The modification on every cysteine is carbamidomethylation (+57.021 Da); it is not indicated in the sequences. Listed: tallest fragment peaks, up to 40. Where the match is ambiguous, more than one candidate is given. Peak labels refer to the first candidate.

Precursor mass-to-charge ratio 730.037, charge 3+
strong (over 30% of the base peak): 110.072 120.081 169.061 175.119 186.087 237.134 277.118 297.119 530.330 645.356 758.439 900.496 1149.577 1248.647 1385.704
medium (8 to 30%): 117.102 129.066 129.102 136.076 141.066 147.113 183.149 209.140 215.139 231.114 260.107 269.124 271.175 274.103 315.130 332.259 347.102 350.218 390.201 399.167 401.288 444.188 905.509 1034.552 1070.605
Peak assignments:
175.119 → y1+ +R
401.288 → y3+ +LL
530.330 → y4+ +E
645.356 → y5+ +D
758.439 → y6+ +I
905.509 → y7+ +F
1034.552 → y8+ +E
1149.577 → y9+ +D
1248.647 → y10+ +V
1385.704 → y11+ +H
315.130 → b3+ +EGQ
271.175 → y2-NH3+
169.061 → b2-H2O+
297.119 → b3-H2O+
444.188 → b4-H2O+
186.087 → internal GQ
209.140 → internal VH-CO
237.134 → internal VH
277.118 → internal FE
350.218 → internal IVH
390.201 → internal FEI
110.072 → immonium H
120.081 → immonium F
Call: EGQFEIVHVDEFIDELLR (prob. 99%)
Formula: C99H150N24O32; Bonds covered: 11 of 17; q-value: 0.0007; Neutral mass: 2187.089 Da; Stretches of unproven order: E1-Q3, F4-V7

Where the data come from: Species listed for the study: Spodoptera frugiperda and Trichoplusia ni. Sample details: strain: Sf21; material: cells; extract: tryptic peptides, high pH reversed-phase prefractionated; method: MaxQuant Andromeda peak list, HCD FTMS. Protease for the digest: trypsin. Fragments with a clear isotope pattern were recalculated as singly charged ions.